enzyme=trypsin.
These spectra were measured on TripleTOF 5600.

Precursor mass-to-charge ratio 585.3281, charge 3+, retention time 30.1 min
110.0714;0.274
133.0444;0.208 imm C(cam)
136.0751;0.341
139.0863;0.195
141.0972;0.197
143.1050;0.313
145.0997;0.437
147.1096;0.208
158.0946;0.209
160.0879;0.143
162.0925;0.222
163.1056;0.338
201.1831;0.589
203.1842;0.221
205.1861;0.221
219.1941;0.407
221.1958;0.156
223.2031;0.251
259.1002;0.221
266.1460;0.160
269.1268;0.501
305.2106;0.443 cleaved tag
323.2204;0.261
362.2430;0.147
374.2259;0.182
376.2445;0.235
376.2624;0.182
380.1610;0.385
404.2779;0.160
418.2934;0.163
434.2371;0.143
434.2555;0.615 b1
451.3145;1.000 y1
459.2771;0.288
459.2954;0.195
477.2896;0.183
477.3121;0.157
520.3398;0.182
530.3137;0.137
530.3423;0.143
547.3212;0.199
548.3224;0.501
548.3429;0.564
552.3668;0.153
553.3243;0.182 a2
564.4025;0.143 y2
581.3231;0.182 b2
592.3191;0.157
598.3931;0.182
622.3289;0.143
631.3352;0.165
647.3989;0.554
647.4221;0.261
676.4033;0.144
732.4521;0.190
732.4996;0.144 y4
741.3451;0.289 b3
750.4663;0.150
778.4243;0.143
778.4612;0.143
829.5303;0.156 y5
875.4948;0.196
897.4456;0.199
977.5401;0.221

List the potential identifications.
#1 (+304.21)-EFC(+57.02)PSPPALK(+304.21) - 99%

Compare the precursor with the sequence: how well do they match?
m/z (calc) = 585.3304; error = -3.9 ppm.